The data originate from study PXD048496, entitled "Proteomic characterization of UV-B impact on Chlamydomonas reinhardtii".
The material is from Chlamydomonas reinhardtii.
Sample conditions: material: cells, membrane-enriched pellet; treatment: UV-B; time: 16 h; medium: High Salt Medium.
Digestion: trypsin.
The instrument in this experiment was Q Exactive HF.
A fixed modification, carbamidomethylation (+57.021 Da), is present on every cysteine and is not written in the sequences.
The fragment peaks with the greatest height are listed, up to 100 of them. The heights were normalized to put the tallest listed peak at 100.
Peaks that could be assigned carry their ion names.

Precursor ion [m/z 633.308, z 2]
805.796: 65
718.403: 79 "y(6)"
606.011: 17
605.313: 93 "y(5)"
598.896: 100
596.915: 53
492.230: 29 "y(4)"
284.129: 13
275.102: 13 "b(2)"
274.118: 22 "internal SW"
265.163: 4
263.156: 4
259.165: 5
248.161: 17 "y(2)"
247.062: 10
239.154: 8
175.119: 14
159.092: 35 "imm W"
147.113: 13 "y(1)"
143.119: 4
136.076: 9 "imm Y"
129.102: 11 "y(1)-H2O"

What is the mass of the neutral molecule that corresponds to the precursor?
It comes to 1264.601 Da, via (m/z − 1.00728) × 2.

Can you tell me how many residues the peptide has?
Its length is 10 residues.

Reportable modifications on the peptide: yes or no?
Yes (cyclisation to pyroglutamate on the N-terminus).

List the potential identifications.
[-17.0265]-QYSWLLEDTK
Probability: 0.99

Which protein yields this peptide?
Glucose-1-phosphate adenylyltransferase (CHLRE_13g567950v5, A0A2K3CZF3), residues 185 to 194.

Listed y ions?
y1, y2, y4, y5 and y6.

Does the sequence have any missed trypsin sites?
The peptide contains none.